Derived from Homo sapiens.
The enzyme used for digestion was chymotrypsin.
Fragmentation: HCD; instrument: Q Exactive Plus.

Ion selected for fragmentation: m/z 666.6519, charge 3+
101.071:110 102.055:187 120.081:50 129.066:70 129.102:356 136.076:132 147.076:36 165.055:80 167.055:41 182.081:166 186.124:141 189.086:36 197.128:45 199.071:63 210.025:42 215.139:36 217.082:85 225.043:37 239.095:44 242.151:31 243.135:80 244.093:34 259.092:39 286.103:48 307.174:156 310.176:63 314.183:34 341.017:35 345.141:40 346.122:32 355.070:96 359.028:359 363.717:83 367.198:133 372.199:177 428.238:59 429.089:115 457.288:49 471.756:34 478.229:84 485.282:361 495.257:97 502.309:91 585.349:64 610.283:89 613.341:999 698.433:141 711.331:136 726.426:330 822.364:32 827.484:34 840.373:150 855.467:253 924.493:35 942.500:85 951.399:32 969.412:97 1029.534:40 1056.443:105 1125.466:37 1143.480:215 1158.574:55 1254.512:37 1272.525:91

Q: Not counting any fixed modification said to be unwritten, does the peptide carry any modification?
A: No modifications to list.

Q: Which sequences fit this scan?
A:
1) RSGALQIESSEETDQGKY (confidence 99%)

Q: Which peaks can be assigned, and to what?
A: 101.071 is imm. Q, 102.055 is imm. E, 129.066 is internal-GA, 136.076 is imm. Y, 147.076 is y2-17(2+), 182.081 is y1, 186.124 is internal-GK, 189.086 is internal-ES-28, 199.071 is internal-ES-18, 215.139 is internal-IE-28, 217.082 is internal-ES, 242.151 is internal-LQ, 243.135 is internal-IE, 244.093 is internal-DQ, 259.092 is internal-EE, 307.174 is b6(2+), 310.176 is y2, 314.183 is internal-QGK, 345.141 is internal-TDQ, 346.122 is internal-SEE, 363.717 is b7(2+), 367.198 is y3, 372.199 is b4, 428.238 is b8(2+), 457.288 is a5, 471.756 is b9(2+), 478.229 is y4-17, 485.282 is b5, 495.257 is y4, 585.349 is a6, 610.283 is y5, 613.341 is b6, 698.433 is a7, 711.331 is y6, 726.426 is b7, 822.364 is y7-18, 840.373 is y7, 855.467 is b8, 924.493 is b9-18, 942.500 is b9, 951.399 is y8-18, 969.412 is y8, 1029.534 is b10, 1056.443 is y9, 1125.466 is y10-18, 1143.480 is y10, 1158.574 is b11, 1254.512 is y11-18, 1272.525 is y11

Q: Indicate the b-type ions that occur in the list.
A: b4, b5, b6, b7, b8, b9, b10 and b11.

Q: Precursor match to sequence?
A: The theoretical value, m/z 666.6519, yields a relative error of 0.0 ppm.